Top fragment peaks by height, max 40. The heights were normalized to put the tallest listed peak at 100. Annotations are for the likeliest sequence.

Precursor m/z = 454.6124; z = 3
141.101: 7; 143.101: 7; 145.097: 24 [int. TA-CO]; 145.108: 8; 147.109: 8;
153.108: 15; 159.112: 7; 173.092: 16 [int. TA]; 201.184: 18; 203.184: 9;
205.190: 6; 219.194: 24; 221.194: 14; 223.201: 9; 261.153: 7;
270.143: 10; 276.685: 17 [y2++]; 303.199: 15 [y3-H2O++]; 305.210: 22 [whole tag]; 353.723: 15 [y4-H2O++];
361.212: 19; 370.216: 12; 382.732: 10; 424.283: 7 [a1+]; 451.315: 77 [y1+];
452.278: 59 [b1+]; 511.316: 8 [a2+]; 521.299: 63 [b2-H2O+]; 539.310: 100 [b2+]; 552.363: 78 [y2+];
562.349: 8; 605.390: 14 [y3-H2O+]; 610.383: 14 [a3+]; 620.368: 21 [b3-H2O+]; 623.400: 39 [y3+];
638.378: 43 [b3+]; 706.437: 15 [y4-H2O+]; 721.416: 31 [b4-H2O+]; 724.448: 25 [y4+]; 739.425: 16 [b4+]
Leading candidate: [iTRAQ8plex]-FSVTATK[iTRAQ8plex]
ID confidence: 99%
Mods: an iTRAQ 8-plex tag on the N-terminus and an iTRAQ 8-plex tag on K7
Formula: C48[13C]14H104N14[15N]2O17
Calculated mass: 1360.8176 Da
Share of listed intensity explained: 78%
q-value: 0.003
Protein match: Mitochondrial glycoprotein (PTTT1_LOCUS15281, A0A8J9S440)
Neutral mass: 1360.815 Da
Residues the ladder does not order: none

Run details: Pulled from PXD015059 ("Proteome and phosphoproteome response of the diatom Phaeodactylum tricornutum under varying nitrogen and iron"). The sample derives from Phaeodactylum tricornutum. Experimental condition: material: cells. Enzyme: trypsin. Instrument = LTQ Orbitrap Velos.